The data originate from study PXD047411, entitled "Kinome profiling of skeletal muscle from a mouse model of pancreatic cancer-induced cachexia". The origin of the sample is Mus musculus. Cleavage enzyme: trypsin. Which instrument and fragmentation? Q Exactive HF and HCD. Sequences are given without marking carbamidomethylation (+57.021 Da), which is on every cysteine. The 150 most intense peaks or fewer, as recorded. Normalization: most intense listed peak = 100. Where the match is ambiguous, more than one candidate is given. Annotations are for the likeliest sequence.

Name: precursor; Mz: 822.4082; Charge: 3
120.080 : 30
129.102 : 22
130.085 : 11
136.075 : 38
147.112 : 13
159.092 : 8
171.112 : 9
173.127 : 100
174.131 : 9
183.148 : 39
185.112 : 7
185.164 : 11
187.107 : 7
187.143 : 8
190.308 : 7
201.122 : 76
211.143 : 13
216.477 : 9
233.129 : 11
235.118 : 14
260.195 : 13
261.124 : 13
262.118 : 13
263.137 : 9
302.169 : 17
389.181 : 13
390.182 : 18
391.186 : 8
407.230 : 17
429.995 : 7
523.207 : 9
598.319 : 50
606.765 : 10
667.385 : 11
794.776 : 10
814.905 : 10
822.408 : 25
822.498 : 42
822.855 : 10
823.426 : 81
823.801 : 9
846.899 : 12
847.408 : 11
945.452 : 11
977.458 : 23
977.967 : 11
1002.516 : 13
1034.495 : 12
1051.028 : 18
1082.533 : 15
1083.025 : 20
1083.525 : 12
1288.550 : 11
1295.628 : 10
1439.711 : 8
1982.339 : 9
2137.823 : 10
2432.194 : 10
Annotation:
- y_1 +K, 147.112
- y_2 +L, 260.195
- y_3 +M[Oxidation], 407.230
- y_5 +FI, 667.385
- y_11, 1295.628
- y_14^2 +PHY, 846.899
- y_17^2 +GGF, 977.458
- y_19^2 +PL, 1082.533
- b_2 +SI, 201.122
- b_3 +T, 302.169
- y_1-H2O, 129.102
- y_1-NH3, 130.085
- y_14-CH4SO^2, 814.905
- y_17-CH4SO^2, 945.452
- a_2, 173.127
- parent^3, 822.408
- int LG, 171.112
- int PL-CO, 183.148
- int PL, 211.143
- int IM[Oxidation]-CO, 233.129
- int PH, 235.118
- int IM[Oxidation], 261.124
- int GGF, 262.118
- immonium F, 120.080
- immonium Y, 136.075
- a_2 M+1, 174.131
- y_14^2 M+1, 847.408
- y_17^2 M+1, 977.967
- y_19^2 M+1, 1083.025
- y_19^2 M+2, 1083.525
Proposed peptides:
  SITPLGGFPHYGEVNNDFIM[Oxidation]LK - high
Elemental formula: C113H169N27O33S | Calculated monoisotopic mass: 2464.2097 Da | Precursor mass error: -2.8 ppm | Intensity explained: 60% | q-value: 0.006